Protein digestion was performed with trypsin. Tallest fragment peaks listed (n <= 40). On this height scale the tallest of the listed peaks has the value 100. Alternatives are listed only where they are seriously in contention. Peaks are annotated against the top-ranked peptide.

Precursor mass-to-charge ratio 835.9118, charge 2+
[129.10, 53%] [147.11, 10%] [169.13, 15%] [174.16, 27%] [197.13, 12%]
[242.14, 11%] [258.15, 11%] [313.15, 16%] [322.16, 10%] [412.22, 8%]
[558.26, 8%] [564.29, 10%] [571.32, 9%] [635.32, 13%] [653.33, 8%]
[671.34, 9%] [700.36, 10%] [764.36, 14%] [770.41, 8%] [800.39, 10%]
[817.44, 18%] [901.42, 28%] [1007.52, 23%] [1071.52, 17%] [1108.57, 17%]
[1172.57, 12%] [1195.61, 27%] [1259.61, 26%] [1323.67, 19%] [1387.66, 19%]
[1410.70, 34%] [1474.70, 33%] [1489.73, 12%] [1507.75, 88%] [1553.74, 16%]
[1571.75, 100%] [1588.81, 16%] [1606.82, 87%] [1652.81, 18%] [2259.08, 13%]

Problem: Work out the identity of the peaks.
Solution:
- 322.16: y2
- 635.32: y5
- 764.36: y6
- 901.42: y7
- 1071.52: y9
- 1172.57: y10
- 1259.61: y11
- 1387.66: y13
- 1474.70: y14
- 1571.75: y15
- 197.13: b2
- 412.22: b5
- 770.41: b9
- 571.32: y5-CH4SO
- 700.36: y6-CH4SO
- 1007.52: y9-CH4SO
- 1195.61: y11-CH4SO
- 1323.67: y13-CH4SO
- 1410.70: y14-CH4SO
- 1507.75: y15-CH4SO
- 1553.74: y15-H2O
- 169.13: a2
- 313.15: int PSGA

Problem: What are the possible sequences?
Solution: VPSGASTGIHEALEM[+15.9949]R [very strong, 99%]

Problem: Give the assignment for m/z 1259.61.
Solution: Peak m/z 1259.61 -> y11: the last 11 residues (STGIHEALEMR), charge 1+.

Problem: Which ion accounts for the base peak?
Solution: m/z 1571.75 is due to y15, that is, the last 15 residues (PSGASTGIHEALEMR), charge 1+.